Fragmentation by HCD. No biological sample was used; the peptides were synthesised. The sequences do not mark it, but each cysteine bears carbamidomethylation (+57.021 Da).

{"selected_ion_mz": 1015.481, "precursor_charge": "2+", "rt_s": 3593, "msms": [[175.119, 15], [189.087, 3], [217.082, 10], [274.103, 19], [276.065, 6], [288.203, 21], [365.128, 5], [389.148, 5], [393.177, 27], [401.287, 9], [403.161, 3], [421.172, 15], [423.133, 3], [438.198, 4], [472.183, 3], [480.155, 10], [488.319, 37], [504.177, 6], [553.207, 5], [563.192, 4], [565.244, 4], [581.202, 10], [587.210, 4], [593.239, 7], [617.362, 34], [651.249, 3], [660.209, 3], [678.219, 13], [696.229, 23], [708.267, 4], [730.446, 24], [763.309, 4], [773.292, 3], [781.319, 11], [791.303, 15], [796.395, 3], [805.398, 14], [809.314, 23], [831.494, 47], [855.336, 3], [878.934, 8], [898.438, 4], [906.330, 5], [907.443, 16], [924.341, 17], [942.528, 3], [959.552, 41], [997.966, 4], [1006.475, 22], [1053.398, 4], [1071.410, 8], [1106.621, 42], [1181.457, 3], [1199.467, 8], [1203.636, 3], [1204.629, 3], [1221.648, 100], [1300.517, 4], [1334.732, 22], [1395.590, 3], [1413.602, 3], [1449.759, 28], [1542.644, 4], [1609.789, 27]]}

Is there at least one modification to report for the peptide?
No modifications to list.

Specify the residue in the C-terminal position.
Residue: arginine (R).

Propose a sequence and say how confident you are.
SEGFCDIDFQTLESILR (very strong)

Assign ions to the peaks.
ion	m/z
y1+	175.12
y2+	288.20
y3+	401.29
y4+	488.32
y5+	617.36
y6+	730.45
y7+	831.49
y8+	959.55
y9+	1106.62
y10+	1221.65
y11+	1334.73
y12+	1449.76
y13+	1609.79
y13++	805.40
y14++	878.93
y15++	907.44
b2+	217.08
b3+	274.10
b4+	421.17
b5+	581.20
b6+	696.23
b7+	809.31
b8+	924.34
b9+	1071.41
b10+	1199.47
b11+	1300.52
b12+	1413.60
b13+	1542.64
y8-NH3+	942.53
y10-H2O+	1203.64
y10-NH3+	1204.63
y13-H2O++	796.40
y15-H2O++	898.44
b4-H2O+	403.16
b5-H2O+	563.19
b6-H2O+	678.22
b7-H2O+	791.30
b8-H2O+	906.33
b9-H2O+	1053.40
b10-H2O+	1181.46
b12-H2O+	1395.59
a2+	189.09
a4+	393.18
a5+	553.21
a7+	781.32
precursor-H2O++	1006.48
internal-CD	276.07
internal-GFC	365.13
internal-CDI	389.15
internal-FCD	423.13
internal-GFCD	480.16
internal-CDID	504.18

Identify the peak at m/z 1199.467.
The peak at m/z 1199.467 comes from b10+, that is, the first 10 residues (SEGFCDIDFQ), charge 1+.

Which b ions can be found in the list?
b2, b3, b4, b5, b6, b7, b8, b9, b10, b11, b12 and b13.

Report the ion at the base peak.
m/z 1221.648 = y10+; the last 10 residues (DFQTLESILR), charge 1+.

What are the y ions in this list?
y1, y2, y3, y4, y5, y6, y7, y8, y9, y10, y11, y12, y13, y14 and y15.